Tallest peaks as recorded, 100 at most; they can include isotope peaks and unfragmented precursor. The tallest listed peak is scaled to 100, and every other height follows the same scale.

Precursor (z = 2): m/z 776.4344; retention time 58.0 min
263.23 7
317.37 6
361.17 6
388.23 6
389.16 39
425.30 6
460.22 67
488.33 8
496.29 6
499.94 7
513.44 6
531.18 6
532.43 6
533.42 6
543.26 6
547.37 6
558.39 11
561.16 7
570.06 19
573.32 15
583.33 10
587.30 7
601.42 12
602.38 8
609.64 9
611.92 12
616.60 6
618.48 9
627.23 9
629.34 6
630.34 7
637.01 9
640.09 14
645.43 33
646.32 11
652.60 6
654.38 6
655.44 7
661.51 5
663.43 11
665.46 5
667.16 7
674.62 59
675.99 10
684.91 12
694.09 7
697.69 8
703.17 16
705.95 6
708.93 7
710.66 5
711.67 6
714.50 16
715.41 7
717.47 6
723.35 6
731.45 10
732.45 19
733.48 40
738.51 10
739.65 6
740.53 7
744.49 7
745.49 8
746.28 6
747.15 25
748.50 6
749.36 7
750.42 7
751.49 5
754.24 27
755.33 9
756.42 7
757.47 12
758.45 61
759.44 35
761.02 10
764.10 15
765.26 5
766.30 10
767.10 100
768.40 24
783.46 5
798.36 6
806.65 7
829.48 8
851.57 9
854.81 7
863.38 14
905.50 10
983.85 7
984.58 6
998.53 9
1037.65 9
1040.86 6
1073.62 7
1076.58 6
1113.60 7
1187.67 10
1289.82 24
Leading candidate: LIVIDHEARLEPF, high
Chemical formula: C72H114N18O20; Calculated mass: 1550.8457 Da; Precursor mass error: +5.5 ppm; Explained intensity: 17%; Backbone bonds with an ion: 5 of 12; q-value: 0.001; Source protein: Uncharacterized protein (BAE27_08260, A0A1E7YU99); Protein's organism: Acidithiobacillus caldus; Order not fixed by the main ion series: L1-I4, H6-E7, R9-E11, P12-F13
Labelled peaks:
| m/z | ion |
|---|---|
| 767.10 | parent-H2O++ |
| 645.43 | b11++ |
| 1289.82 | b11 |
| 732.45 | y6 |
| 663.43 | y11++ or a6 |
| 998.53 | y8 |
| 263.23 | y2 |
| 1113.60 | y9 |
| 661.51 | y5 |

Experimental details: Sample: Acidithiobacillus caldus. Digestion protease: trypsin. Instrument and fragmentation method: LTQ Orbitrap Elite, CID. Expect fragment mass errors of up to 0.5 m/z.